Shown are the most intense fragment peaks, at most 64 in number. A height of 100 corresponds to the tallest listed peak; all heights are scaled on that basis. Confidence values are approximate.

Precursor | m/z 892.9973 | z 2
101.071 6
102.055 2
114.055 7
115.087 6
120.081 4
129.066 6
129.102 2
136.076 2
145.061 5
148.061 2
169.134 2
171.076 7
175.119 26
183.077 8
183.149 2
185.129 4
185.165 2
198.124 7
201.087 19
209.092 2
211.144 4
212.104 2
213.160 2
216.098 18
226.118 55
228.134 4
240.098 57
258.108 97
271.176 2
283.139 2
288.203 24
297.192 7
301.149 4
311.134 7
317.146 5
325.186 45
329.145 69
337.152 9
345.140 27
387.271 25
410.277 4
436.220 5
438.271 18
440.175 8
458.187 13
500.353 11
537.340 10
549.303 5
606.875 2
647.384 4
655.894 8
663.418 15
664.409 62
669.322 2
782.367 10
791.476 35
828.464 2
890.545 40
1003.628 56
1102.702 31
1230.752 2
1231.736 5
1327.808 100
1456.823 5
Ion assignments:
101.07,immonium Q
102.06,immonium E
114.06,b(1)
129.07,internal GA
136.08,immonium Y
145.06,internal SG
175.12,y(1)
183.08,b(2)-H2O
185.17,internal VL-CO
198.12,internal PQ-CO
201.09,b(2)
213.16,internal VL
216.10,internal SGA
226.12,internal PQ
228.13,internal QV
240.10,b(3)-H2O
258.11,b(3)
271.18,y(2)-NH3
288.20,y(2)
301.15,a(4)
311.13,b(4)-H2O
325.19,internal PQV
329.15,b(4)
345.14,internal SGAE
387.27,y(3)
438.27,internal PQVL
440.18,b(5)-H2O
458.19,b(5)
500.35,y(4)
537.34,internal PQVLV
655.89,y(11)-NH3++
663.42,y(5)
664.41,y(11)++
782.37,b(8)
791.48,y(6)
890.55,y(7)
1003.63,y(8)
1102.70,y(9)
1230.75,y(10)
1327.81,y(11)
Possible peptides:
  (ac)-ASGAEPQVLVQYLVLR [99%]
Theoretical neutral mass: 1783.9832 Da
From protein: Putative peptidyl-tRNA hydrolase PTRHD1 (PTRHD1, Q6GMV3)

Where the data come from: The sample analysed here came from Homo sapiens. Sample conditions: material: prostate tissue, FFPE radical prostatectomy; method: Super-SILAC spike-in standard, Q Exactive; extract: whole cell protein extract, FASP digest, SAX fractionation. Precursors were fragmented using HCD.